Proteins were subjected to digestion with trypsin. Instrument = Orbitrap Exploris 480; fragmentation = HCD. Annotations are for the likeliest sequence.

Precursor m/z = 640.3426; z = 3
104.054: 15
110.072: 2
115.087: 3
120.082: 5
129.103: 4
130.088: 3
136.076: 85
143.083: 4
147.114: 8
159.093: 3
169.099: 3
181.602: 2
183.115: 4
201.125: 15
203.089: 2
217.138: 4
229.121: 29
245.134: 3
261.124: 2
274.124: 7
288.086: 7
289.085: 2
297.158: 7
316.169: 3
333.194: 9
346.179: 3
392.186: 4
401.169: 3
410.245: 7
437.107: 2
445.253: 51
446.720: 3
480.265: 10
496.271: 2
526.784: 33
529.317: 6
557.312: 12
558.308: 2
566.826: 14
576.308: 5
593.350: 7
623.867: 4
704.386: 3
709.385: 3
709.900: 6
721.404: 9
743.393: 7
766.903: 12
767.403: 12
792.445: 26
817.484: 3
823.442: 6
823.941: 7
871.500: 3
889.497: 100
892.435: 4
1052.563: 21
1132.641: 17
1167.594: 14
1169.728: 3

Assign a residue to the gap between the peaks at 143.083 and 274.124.
Observed 131.041, residue mass 131.040, matched to methionine (M).

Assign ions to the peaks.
{"y11+": 1132.641, "imm. M": 104.054, "y11++": 566.826, "y15++ iso1": 767.403, "y15++": 766.903, "y1+": 147.114, "b3+": 274.124, "y16++ iso1": 823.941, "y16++": 823.442, "imm. F": 120.082, "y6+": 576.308, "y1-H2O+": 129.103, "b2+": 143.083, "a2+": 115.087, "y14++": 709.385, "y1-NH3+": 130.088, "y8+": 817.484, "y7+": 704.386, "y11-NH3++": 558.308}

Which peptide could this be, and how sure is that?
AAMLDGDLPAFLKGVESGK
Probability correct: 0.99
Further peaks fit a co-eluting peptide: LDYPAQLFWK/2 at m/z 640.84, with b2+ 229.121, y2+ 333.194, b3+ 392.186, y3+ 480.265, y4+ 593.350, y5+ 721.404, y6+ 792.445, y7+ 889.497, y8+ 1052.563, y9+ 1167.594